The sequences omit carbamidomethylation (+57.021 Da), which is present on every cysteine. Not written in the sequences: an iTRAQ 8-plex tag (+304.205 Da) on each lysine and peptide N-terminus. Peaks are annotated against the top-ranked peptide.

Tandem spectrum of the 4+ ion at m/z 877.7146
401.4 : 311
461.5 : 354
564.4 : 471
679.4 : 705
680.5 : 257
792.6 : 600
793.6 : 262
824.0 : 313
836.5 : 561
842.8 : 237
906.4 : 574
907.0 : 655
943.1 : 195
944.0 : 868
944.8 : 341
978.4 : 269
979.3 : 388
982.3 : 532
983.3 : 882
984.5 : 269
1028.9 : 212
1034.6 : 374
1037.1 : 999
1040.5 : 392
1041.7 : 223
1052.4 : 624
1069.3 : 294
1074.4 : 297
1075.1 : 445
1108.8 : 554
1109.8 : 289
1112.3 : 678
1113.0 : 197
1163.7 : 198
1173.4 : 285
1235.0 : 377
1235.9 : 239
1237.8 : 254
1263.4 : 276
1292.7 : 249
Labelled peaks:
ion	m/z
y3 +IIR	401.4
y4 +Y	564.4
y5 +D	679.4
y6 +L	792.6
y8 +NQ	1034.6
y9 +E	1163.7
y10 +E	1292.7
y14^2+	1028.9
y18^2+	1235.0
y19^2+ +G	1263.4
y19^3+	842.8
b2 +GV	461.5
b5 +SCQ	836.5
b7 +FG	1040.5
b12^2+	943.1
b13^2+ +A	978.4
b14^2+ +F	1052.4
b15^2+ +L	1108.8
b16^2+ +E	1173.4
b17^2+ +E	1237.8
y5 iso1	680.5
y6 iso1	793.6
b7 iso1	1041.7
Candidate: GVSCQFGPDVTKAFLEENQLDYIIR, secure, 99%
Mods: only the fixed ones
Formula: C143[13C]14H247N39[15N]2O47S
Monoisotopic mass: 3506.8329 Da
Precursor mass error: -1.0 ppm
Cleavages seen: 15 of 24
Measured neutral mass: 3506.829 Da

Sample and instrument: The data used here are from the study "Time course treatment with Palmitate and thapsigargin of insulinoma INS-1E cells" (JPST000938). The sample under study is from Rattus rattus. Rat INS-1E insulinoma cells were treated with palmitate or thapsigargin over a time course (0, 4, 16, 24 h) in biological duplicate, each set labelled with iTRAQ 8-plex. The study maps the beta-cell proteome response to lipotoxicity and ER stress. Sample details: material: INS-1E insulinoma cells; strain: INS-1E. Proteolysis was carried out with trypsin. Instrument: LTQ Orbitrap Velos (fragmentation by CID). Fragments were measured at unit resolution, so match them within 0.5 m/z.